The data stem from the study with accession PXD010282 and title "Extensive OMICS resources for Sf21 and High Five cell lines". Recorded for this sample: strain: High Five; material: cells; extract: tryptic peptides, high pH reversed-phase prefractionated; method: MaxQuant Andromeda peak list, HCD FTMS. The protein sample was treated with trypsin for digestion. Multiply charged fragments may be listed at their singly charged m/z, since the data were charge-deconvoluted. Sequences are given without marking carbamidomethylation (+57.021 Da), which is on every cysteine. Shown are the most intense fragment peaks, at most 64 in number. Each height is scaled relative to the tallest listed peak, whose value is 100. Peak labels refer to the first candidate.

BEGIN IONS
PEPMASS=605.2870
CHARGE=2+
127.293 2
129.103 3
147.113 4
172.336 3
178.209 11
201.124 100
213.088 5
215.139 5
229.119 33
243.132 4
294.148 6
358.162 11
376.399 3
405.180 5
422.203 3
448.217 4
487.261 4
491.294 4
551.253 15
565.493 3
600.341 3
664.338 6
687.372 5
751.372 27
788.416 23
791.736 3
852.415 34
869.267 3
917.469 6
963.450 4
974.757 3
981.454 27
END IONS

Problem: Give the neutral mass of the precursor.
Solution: 1208.559 Da, which is the difference m/z − 1.00728 multiplied by 2.

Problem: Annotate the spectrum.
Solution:
y1	147.113
y2	294.148
y3	422.203
y4	551.253
y5	664.338
y6	751.372
y7	852.415
y8	981.454
b2	229.119
b3	358.162
y1-H2O	129.103
y3-NH3	405.180
y6-CH4SO	687.372
y7-CH4SO	788.416
y8-H2O	963.450
a2	201.124
int(LE-CO)	215.139
int(LE)	243.132

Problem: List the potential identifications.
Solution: DLETSLEQM[Oxidation]K
Confidence: 99%
Other candidates: none close

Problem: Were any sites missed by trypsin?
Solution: It has none.